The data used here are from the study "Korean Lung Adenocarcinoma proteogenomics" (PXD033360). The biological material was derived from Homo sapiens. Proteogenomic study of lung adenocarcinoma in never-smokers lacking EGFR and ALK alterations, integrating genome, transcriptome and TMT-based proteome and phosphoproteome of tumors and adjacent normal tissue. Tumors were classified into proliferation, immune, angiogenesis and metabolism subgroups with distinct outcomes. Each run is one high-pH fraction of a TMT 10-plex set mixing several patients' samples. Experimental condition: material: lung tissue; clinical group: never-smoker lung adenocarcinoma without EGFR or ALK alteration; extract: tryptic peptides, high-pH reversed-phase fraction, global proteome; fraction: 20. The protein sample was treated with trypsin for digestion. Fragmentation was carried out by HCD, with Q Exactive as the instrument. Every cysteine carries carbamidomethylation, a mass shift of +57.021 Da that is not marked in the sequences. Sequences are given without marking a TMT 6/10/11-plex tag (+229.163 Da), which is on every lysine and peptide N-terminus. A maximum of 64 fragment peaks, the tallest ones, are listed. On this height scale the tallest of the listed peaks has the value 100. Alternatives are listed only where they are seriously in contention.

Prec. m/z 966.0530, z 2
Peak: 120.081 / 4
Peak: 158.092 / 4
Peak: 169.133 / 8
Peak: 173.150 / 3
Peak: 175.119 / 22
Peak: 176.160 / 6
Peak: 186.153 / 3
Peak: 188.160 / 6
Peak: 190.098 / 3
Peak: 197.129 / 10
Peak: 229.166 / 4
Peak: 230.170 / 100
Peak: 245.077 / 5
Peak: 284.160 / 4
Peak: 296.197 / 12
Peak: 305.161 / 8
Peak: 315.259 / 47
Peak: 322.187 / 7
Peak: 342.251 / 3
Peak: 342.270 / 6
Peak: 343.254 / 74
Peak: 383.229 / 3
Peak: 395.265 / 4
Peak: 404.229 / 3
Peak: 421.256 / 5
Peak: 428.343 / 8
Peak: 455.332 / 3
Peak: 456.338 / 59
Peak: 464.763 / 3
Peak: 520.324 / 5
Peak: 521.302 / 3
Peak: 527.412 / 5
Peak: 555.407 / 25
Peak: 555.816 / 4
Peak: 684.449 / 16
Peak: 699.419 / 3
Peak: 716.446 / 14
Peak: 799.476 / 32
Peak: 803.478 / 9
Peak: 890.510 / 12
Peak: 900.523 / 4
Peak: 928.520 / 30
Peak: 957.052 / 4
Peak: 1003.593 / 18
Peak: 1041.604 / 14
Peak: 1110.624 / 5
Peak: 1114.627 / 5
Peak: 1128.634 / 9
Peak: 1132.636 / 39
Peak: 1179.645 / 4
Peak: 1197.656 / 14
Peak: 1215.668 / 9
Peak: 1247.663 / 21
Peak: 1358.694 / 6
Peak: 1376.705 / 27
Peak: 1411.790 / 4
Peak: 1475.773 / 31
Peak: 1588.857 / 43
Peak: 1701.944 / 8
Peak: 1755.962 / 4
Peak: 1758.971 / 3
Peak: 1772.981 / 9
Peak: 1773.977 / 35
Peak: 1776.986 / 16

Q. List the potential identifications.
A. {"ILVEDELSSPVVVFR": "very high"}

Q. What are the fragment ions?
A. 120.081 [Imm-F], 158.092 [y1-17], 169.133 [internal PV-28], 175.119 [y1], 197.129 [internal PV], 230.170 [intact tag], 245.077 [internal ED], 284.160 [internal SPV], 296.197 [internal PVV], 305.161 [y2-17], 315.259 [a1], 322.187 [y2], 343.254 [b1], 383.229 [internal SPVV], 395.265 [internal PVVV], 404.229 [y3-17], 421.256 [y3], 428.343 [a2], 456.338 [b2], 520.324 [y4], 527.412 [a3], 555.407 [b3], 684.449 [b4], 699.419 [y6-17], 716.446 [y6], 799.476 [b5], 803.478 [y7], 890.510 [y8], 900.523 [a6], 928.520 [b6], 957.052 [parent-18(2+)], 1003.593 [y9], 1041.604 [b7], 1110.624 [b8-18], 1114.627 [y10-18], 1128.634 [b8], 1132.636 [y10], 1197.656 [b9-18], 1215.668 [b9], 1247.663 [y11], 1358.694 [y12-18], 1376.705 [y12], 1411.790 [b11], 1475.773 [y13], 1588.857 [y14]